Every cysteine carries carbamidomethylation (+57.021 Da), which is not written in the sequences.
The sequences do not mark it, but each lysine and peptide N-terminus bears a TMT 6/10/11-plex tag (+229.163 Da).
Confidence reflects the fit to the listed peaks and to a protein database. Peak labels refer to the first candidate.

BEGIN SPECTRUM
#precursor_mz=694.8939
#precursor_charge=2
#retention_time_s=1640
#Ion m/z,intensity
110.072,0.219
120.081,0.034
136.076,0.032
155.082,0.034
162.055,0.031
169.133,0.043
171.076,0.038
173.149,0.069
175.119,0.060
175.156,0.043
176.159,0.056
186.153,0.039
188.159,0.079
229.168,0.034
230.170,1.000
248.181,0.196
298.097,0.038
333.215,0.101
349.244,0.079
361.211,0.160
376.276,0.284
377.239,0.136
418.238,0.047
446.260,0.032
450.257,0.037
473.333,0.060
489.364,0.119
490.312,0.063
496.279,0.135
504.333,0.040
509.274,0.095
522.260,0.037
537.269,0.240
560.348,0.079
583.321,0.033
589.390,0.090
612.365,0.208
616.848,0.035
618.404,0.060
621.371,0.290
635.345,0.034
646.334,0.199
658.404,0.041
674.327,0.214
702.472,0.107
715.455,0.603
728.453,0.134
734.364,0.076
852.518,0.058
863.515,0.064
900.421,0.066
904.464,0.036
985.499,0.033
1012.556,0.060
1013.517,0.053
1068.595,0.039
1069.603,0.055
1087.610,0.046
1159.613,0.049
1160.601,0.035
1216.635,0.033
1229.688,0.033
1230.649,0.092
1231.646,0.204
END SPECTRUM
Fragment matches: 376.276: y1 +K; 489.364: y2 +L; 618.404: y3 +E; 715.455: y4 +P; 852.518: y5 +H; 1012.556: y6 +C; 377.239: b1 +F; 537.269: b2 +C; 674.327: b3 +H; 900.421: b5 +PE; 1013.517: b6 +L; 349.244: a1; 509.274: a2; 646.334: a3; 110.072: Imm-H; 120.081: Imm-F; 230.170: cleaved tag
Ranked matches:
* FCHPELK | 99%
Modified residues: only the fixed ones
Theoretical neutral mass: 1387.7688 Da
Mass error: +3.2 ppm
Bond coverage: 6 of 6
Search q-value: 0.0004
From protein: Collagen alpha-1(III) chain (COL3A1, P02461)
Location: 1267-1273
Species: Homo sapiens
Neutral mass: 1387.773 Da

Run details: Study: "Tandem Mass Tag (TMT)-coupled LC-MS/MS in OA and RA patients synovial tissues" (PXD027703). Sample organism: Homo sapiens. Conditions of this sample: run type: fraction series; material: synovial tissue; mixed groups: rheumatoid arthritis pools and osteoarthritis pools; extract: high pH reversed-phase peptide fraction. The proteins underwent trypsin digestion. Mass spectrometer: Q Exactive. Fragmentation method: HCD.